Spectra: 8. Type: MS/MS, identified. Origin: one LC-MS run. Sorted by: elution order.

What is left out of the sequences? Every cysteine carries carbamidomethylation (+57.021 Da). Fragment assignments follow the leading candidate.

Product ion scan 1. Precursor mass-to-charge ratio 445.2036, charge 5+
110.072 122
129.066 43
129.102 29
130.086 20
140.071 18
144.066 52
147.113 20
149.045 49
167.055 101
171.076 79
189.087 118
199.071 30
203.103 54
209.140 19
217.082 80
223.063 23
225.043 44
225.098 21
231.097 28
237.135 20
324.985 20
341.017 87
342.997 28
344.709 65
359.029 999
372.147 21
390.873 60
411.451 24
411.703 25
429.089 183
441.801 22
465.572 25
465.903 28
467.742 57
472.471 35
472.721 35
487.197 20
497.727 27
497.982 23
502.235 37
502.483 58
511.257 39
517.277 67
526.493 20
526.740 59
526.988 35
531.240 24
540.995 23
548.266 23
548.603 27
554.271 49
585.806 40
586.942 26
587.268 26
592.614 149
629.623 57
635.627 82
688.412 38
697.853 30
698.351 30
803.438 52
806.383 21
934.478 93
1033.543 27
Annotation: 147.113 -> y1 | 688.412 -> y6 | 344.709 -> y6++ | 803.438 -> y7 | 934.478 -> y8 | 467.742 -> y8++ | 1033.543 -> y9 | 517.277 -> y9++ | 585.806 -> y10++ | 390.873 -> y10+++ | 697.853 -> y12++ | 465.572 -> y12+++ | 511.257 -> y13+++ | 554.271 -> y14+++ | 592.614 -> y15+++ | 635.627 -> y16+++ | 217.082 -> b2 | 129.102 -> y1-H2O | 130.086 -> y1-NH3 | 199.071 -> b2-H2O | 189.087 -> a2 | 441.801 -> prec-NH3^5 | 110.072 -> Imm-H | 465.903 -> y12+++ iso1 | 698.351 -> y12++ iso1
Peptide candidates:
1) TDTEDEHSHHVMDSVRQAK (confident)
Mods: none
Bonds covered: 12 of 18
Precursor neutral mass: 2220.982 Da

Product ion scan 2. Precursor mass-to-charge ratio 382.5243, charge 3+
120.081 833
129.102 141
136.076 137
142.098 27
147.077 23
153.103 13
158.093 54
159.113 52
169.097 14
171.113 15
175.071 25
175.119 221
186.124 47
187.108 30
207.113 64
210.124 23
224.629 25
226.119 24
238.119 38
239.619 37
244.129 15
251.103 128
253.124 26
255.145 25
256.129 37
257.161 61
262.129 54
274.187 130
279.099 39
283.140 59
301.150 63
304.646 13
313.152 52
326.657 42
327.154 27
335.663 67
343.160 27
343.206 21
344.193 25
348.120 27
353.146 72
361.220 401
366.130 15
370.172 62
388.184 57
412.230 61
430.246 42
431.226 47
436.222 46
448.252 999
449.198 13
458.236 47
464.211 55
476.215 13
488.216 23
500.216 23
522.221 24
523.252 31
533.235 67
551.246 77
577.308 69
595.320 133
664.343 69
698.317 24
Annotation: 175.119 -> y1 | 274.187 -> y2 | 361.220 -> y3 | 448.252 -> y4 | 224.629 -> y4++ | 595.320 -> y5 | 186.124 -> b2 | 301.150 -> b3 | 464.211 -> b4 | 551.246 -> b5 | 698.317 -> b6 | 158.093 -> y1-NH3 | 257.161 -> y2-NH3 | 343.206 -> y3-H2O | 344.193 -> y3-NH3 | 431.226 -> y4-NH3 | 577.308 -> y5-H2O | 664.343 -> y6-H2O | 169.097 -> b2-NH3 | 283.140 -> b3-H2O | 533.235 -> b5-H2O | 436.222 -> a4 | 523.252 -> a5 | 147.077 -> int(SS-CO) | 159.113 -> int(SV-CO) | 175.071 -> int(SS) | 187.108 -> int(SV) | 244.129 -> int(KD) | 251.103 -> int(YS) | 279.099 -> int(DY) | 348.120 -> int(DYS-H2O) | 366.130 -> int(DYS) | 120.081 -> Imm-F | 136.076 -> Imm-Y
Peptide candidates:
1) GKDYSFSSVR (confident)
Mods: none
Bonds covered: 8 of 9
Precursor neutral mass: 1144.551 Da

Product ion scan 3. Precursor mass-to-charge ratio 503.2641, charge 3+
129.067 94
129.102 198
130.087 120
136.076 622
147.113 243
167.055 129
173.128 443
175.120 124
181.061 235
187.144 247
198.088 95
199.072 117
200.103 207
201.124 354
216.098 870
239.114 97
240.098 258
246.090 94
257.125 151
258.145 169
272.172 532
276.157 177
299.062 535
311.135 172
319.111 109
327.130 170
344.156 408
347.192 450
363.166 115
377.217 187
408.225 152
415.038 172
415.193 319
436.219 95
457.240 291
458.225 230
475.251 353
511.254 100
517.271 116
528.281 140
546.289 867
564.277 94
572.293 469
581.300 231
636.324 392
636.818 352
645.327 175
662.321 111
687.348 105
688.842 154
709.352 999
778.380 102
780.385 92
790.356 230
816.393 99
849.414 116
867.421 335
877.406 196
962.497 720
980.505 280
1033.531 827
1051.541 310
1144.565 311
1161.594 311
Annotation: 147.113 -> y1 | 276.157 -> y2 | 347.192 -> y3 | 475.251 -> y4 | 546.289 -> y5 | 709.352 -> y6 | 780.385 -> y7 | 867.421 -> y8 | 980.505 -> y9 | 1051.541 -> y10 | 201.124 -> b2 | 457.240 -> b4 | 528.281 -> b5 | 962.497 -> b9 | 1033.531 -> b10 | 1161.594 -> b11 | 129.102 -> y1-H2O | 130.087 -> y1-NH3 | 258.145 -> y2-H2O | 458.225 -> y4-NH3 | 849.414 -> y8-H2O | 517.271 -> y10-H2O++ | 581.300 -> y11-H2O++ | 645.327 -> y12-H2O++ | 688.842 -> y13-H2O++ | 511.254 -> b5-NH3 | 1144.565 -> b11-NH3 | 173.128 -> a2 | 198.088 -> int(SQ-H2O) | 200.103 -> int(QA) | 216.098 -> int(SQ) | 257.125 -> int(QQ) | 344.156 -> int(SQQ) | 363.166 -> int(YAQ) | 415.193 -> int(SQQA) | 136.076 -> Imm-Y
Peptide candidates:
1) ISQQALSAYAQAEK (confident)
Mods: none
Bonds covered: 11 of 13
Precursor neutral mass: 1506.770 Da

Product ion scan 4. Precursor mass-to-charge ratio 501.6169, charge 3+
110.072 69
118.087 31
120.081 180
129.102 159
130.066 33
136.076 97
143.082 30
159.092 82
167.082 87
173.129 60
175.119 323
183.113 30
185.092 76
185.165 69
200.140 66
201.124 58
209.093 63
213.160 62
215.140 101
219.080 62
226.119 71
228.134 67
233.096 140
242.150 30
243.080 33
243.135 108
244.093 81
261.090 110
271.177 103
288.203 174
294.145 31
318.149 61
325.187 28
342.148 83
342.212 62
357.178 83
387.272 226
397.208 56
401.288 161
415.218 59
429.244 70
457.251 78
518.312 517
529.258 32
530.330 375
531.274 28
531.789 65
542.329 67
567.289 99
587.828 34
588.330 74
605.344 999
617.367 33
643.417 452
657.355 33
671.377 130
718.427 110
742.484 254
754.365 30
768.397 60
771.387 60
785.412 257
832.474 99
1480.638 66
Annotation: 175.119 -> y1 | 288.203 -> y2 | 387.272 -> y3 | 518.312 -> y4 | 605.344 -> y5 | 718.427 -> y6 | 832.474 -> y7 | 342.212 -> b3 | 429.244 -> b4 | 542.329 -> b5 | 671.377 -> b6 | 785.412 -> b7 | 271.177 -> y2-NH3 | 226.119 -> b2-NH3 | 325.187 -> b3-NH3 | 768.397 -> b7-NH3 | 173.129 -> int(SL-CO) | 183.113 -> int(SL-H2O) | 185.165 -> int(VL-CO) | 200.140 -> int(NL-CO) | 201.124 -> int(SL) | 213.160 -> int(VL) | 215.140 -> int(LQ(deam)-CO) | 219.080 -> int(SM) | 228.134 -> int(NL) | 243.135 -> int(LQ(deam)) | 244.093 -> int(Q(deam)N) | 318.149 -> int(SMV) | 357.178 -> int(LQ(deam)N)
Peptide candidates:
1) NKVSLQ(deam)NLSMVLR (confident)
Mods: deamidation on Q6
Bonds covered: 10 of 12
Precursor neutral mass: 1501.829 Da

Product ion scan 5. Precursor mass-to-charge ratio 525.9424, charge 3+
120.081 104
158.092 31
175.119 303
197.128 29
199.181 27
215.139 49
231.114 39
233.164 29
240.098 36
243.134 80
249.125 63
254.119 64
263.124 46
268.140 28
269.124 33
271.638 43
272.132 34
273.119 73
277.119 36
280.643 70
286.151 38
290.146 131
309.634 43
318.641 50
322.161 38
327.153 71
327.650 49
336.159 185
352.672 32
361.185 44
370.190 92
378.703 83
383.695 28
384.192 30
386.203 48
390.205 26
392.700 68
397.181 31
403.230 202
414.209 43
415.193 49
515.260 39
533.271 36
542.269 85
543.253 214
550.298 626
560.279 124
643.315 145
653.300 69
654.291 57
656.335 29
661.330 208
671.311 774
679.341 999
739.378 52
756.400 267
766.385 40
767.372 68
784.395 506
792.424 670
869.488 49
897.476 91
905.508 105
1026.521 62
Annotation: 175.119 -> y1 | 290.146 -> y2 | 403.230 -> y3 | 550.298 -> y4 | 679.341 -> y5 | 792.424 -> y6 | 905.508 -> y7 | 286.151 -> b2 | 415.193 -> b3 | 543.253 -> b4 | 272.132 -> b4++ | 671.311 -> b5 | 336.159 -> b5++ | 784.395 -> b6 | 392.700 -> b6++ | 897.476 -> b7 | 1026.521 -> b8 | 158.092 -> y1-NH3 | 273.119 -> y2-NH3 | 386.203 -> y3-NH3 | 533.271 -> y4-NH3 | 661.330 -> y5-H2O | 268.140 -> b2-H2O | 269.124 -> b2-NH3 | 397.181 -> b3-H2O | 263.124 -> b4-H2O++ | 653.300 -> b5-H2O | 327.153 -> b5-H2O++ | 327.650 -> b5-NH3++ | 766.385 -> b6-H2O | 767.372 -> b6-NH3 | 383.695 -> b6-H2O++ | 384.192 -> b6-NH3++ | 515.260 -> a4 | 643.315 -> a5 | 756.400 -> a6 | 869.488 -> a7 | 215.139 -> int(LE-CO) | 243.134 -> int(LE) | 249.125 -> int(EF-CO) | 277.119 -> int(EF) | 390.205 -> int(LEF) | 414.209 -> int(REQ) | 542.269 -> int(REQQ) | 120.081 -> Imm-F
Peptide candidates:
1) Q(deam)REQQLLEFLDR (fairly confident)
Mods: deamidation on Q1
Bonds covered: 10 of 11
Precursor neutral mass: 1574.805 Da

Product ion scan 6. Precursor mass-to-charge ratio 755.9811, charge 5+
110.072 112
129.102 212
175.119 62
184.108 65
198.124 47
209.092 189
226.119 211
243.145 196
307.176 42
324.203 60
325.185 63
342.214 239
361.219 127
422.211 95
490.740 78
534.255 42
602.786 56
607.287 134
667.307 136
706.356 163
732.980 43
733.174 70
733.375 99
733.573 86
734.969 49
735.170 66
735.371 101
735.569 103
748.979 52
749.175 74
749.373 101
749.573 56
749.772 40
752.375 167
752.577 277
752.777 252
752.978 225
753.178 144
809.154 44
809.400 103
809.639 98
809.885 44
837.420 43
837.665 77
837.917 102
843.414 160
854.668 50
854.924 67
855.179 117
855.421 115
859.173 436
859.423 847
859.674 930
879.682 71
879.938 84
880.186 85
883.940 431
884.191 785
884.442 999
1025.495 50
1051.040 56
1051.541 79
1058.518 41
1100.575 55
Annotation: 175.119 -> y1 | 361.219 -> y3 | 607.287 -> y5 | 706.356 -> y6 | 843.414 -> y7 | 422.211 -> y7++ | 490.740 -> y8++ | 534.255 -> y9++ | 602.786 -> y10++ | 667.307 -> y11++ | 243.145 -> b2 | 342.214 -> b3 | 226.119 -> b2-NH3 | 324.203 -> b3-H2O | 325.185 -> b3-NH3 | 752.375 -> prec-NH3^5 | 110.072 -> Imm-H | 752.577 -> prec-NH3^5 iso1 | 752.777 -> prec-NH3^5 iso2 | 752.978 -> prec-NH3^5 iso3
Peptide candidates:
1) NKVSLQNLSMVLRQLRTDTEDEHSHHVMDSVR picked at isotope +1 (fairly confident)
Mods: none
Bonds covered: 11 of 31
Precursor neutral mass: 3774.869 Da (M+1 peak)

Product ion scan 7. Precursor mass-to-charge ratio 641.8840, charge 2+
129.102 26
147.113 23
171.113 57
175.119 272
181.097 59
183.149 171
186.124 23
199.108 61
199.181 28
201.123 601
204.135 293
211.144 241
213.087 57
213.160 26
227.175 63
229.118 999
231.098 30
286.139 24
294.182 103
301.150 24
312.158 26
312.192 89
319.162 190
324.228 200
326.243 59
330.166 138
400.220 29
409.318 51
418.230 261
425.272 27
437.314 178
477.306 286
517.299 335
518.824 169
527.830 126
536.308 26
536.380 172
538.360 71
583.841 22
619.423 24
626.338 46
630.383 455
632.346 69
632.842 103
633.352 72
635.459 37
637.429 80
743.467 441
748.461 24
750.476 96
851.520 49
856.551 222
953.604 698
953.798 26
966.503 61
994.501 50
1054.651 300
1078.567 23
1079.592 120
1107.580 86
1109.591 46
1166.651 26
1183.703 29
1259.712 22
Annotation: 147.113 -> y1 | 204.135 -> y2 | 319.162 -> y3 | 418.230 -> y4 | 517.299 -> y5 | 630.383 -> y6 | 743.467 -> y7 | 856.551 -> y8 | 953.604 -> y9 | 477.306 -> y9++ | 1054.651 -> y10 | 527.830 -> y10++ | 1183.703 -> y11 | 229.118 -> b2 | 330.166 -> b3 | 129.102 -> y1-H2O | 186.124 -> y2-H2O | 301.150 -> y3-H2O | 400.220 -> y4-H2O | 518.824 -> y10-H2O++ | 583.841 -> y11-NH3++ | 312.158 -> b3-H2O | 748.461 -> b7-H2O | 201.123 -> a2 | 171.113 -> int(TP-CO) | 181.097 -> int(TP-H2O) | 183.149 -> int(PL-CO) | 199.108 -> int(TP) | 199.181 -> int(LL-CO) | 211.144 -> int(PL) | 213.087 -> int(ET-H2O) | 213.160 -> int(LV) | 227.175 -> int(LL) | 231.098 -> int(ET) | 294.182 -> int(TPL-H2O) | 312.192 -> int(TPL) | 324.228 -> int(PLL) | 326.243 -> int(LLV) | 437.314 -> int(PLLL) | 536.380 -> int(PLLLV)
Peptide candidates:
1) VETPLLLVVN(deam)GK (confident)
Mods: deamidation on N10
Bonds covered: 11 of 11
Precursor neutral mass: 1281.753 Da

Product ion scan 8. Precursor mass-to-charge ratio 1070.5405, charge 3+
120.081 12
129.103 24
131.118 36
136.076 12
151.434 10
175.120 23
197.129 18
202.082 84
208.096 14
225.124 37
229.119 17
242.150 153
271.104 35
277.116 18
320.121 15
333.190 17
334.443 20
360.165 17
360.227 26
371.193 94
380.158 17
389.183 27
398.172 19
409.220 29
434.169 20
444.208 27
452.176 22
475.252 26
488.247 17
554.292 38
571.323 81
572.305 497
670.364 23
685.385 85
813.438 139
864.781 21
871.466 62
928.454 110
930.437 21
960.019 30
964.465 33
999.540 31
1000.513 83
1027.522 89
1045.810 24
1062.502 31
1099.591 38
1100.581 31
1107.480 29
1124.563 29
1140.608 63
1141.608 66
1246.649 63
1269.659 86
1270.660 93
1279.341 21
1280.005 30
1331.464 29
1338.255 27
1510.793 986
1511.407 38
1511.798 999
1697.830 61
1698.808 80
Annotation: 175.120 -> y1 | 409.220 -> y3 | 928.454 -> y7 | 1027.522 -> y8 | 1140.608 -> y9 | 1269.659 -> y10 | 1510.793 -> y12 | 371.193 -> int(LQE) | 380.158 -> int(YSF-H2O) | 398.172 -> int(YSF) | 120.081 -> Imm-F | 136.076 -> Imm-Y | 1141.608 -> y9 iso1 | 1270.660 -> y10 iso1 | 1511.798 -> y12 iso1
Peptide candidates:
1) (carb)-M(ox)ADEEEEVKPILQKLQELVDQLYSFR (fairly confident)
Mods: carbamylation on the N-terminus and oxidation on M1
Bonds covered: 7 of 25
Precursor neutral mass: 3208.600 Da

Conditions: This sample is of Homo sapiens origin. Digestion enzyme: trypsin. Dissociation method: HCD.